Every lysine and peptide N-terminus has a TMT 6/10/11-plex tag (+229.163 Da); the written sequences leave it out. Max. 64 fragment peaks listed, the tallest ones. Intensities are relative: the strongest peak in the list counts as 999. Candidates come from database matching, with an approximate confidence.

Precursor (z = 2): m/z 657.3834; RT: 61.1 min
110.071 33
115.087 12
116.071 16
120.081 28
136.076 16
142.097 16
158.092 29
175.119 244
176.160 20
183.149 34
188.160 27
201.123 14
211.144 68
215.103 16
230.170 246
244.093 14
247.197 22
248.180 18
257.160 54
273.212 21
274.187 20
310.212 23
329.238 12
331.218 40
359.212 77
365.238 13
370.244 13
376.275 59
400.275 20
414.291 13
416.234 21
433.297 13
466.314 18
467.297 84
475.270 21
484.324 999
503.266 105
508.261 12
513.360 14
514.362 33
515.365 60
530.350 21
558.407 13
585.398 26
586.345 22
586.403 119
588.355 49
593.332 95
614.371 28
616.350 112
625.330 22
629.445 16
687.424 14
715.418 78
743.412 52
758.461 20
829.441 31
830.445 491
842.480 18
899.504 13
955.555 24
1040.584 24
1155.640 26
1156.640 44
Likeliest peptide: EGSIVDPLVR - confident, 99%
Mods: only the fixed ones
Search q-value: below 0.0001
Protein's organism: Equus caballus
Measured neutral mass: 1312.752 Da
Residues whose order the peaks leave open: P7-L8
Peak annotations: y(1)-NH3 158.092, y(1) 175.119, internal PL-CO 183.149, internal SI 201.123, internal PL 211.144, internal VD 215.103, whole tag 230.170, y(2)-NH3 257.160, y(2) 274.187, internal PLV 310.212, a(1) 331.218, b(1) 359.212, y(3)-NH3 370.244, b(2) 416.234, y(4)-H2O 466.314, y(4)-NH3 467.297, a(3) 475.270, y(4) 484.324, b(3) 503.266, a(4) 588.355, b(4) 616.350, a(5) 687.424, b(5) 715.418, b(6) 830.445, y(9) 955.555, b(8) 1040.584

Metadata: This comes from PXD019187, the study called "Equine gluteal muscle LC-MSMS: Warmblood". The sample was sourced from Equus caballus. The sample: strain: Warmblood; material: gluteus medius muscle; mixed groups: myofibrillar myopathy and control horses in one TMT10 set; extract: RIPA buffer protein extract, tryptic peptides. Digestion protease: trypsin. The mass spectrometer used for acquisition was Q Exactive HF.